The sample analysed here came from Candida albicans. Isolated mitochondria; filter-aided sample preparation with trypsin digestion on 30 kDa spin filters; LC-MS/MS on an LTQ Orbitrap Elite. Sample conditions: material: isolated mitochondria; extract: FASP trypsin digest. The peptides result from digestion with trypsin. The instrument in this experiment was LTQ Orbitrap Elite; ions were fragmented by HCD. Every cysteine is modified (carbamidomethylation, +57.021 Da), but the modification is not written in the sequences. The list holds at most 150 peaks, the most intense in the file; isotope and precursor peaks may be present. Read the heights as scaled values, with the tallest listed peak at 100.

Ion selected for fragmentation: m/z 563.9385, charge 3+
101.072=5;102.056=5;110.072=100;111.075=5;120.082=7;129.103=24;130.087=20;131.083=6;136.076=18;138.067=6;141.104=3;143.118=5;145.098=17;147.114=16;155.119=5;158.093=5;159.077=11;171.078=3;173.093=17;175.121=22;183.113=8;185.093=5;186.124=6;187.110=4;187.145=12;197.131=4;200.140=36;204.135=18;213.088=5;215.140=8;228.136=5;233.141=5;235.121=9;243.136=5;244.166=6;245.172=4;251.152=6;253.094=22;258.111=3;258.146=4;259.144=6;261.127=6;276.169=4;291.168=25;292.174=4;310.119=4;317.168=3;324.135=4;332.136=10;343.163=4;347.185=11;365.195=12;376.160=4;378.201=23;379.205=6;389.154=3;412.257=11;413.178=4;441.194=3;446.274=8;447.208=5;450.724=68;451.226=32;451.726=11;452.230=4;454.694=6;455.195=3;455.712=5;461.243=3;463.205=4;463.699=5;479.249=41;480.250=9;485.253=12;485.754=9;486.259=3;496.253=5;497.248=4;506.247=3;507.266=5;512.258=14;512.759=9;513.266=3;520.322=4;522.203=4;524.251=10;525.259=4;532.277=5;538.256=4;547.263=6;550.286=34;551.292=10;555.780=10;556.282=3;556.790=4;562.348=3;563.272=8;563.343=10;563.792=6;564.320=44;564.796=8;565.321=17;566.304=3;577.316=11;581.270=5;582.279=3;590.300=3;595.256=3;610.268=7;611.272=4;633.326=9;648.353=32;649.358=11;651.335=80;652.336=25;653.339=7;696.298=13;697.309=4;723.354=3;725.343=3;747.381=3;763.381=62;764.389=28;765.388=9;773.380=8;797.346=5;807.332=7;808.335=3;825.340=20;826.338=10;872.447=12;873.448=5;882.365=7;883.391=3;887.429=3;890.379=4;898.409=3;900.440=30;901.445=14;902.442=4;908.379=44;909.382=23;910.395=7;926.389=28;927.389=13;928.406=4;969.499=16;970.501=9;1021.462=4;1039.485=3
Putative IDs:
1. TGLDHGDETITATSSGK [almost certain]
PTMs: none
Precursor mass error: +4.9 ppm
Intensity explained: 47%
Bond coverage: 13 of 16
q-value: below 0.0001
What each peak is:
y1	147.114
y2	204.135
y3	291.168
y4	378.201
y5	479.249
y6	550.286
y7	651.335
b2	159.077
b5	524.251
b6	581.270
b7	696.298
b8	825.340
b8++	413.178
b9	926.389
b9++	463.699
y1-H2O	129.103
y1-NH3	130.087
y2-H2O	186.124
y2-NH3	187.110
y5-H2O	461.243
y6-H2O	532.277
y7-H2O	633.326
y7-H2O++	317.168
b8-H2O	807.332
b9-H2O	908.379
b9-H2O++	454.694
b10-H2O	1021.462
a2	131.083
a3	244.166
a5	496.253
a8	797.346
internal-TA-CO	145.098
internal-TA	173.093
internal-TI-CO	187.145
internal-TI-H2O	197.131
internal-TI	215.140
internal-DH	253.094
internal-DHG	310.119
E immonium	102.056
H immonium	110.072
H immonium isotope	111.075
y3 isotope	292.174
y4 isotope	379.205
b9-H2O++ isotope	455.195
y5 isotope	480.250
b5 isotope	525.259
y6 isotope	551.292
b6 isotope	582.279
y7 isotope	652.336
y7 2nd isotope	653.339
b8-H2O isotope	808.335
b8 isotope	826.338
b9-H2O isotope	909.382
b9 isotope	927.389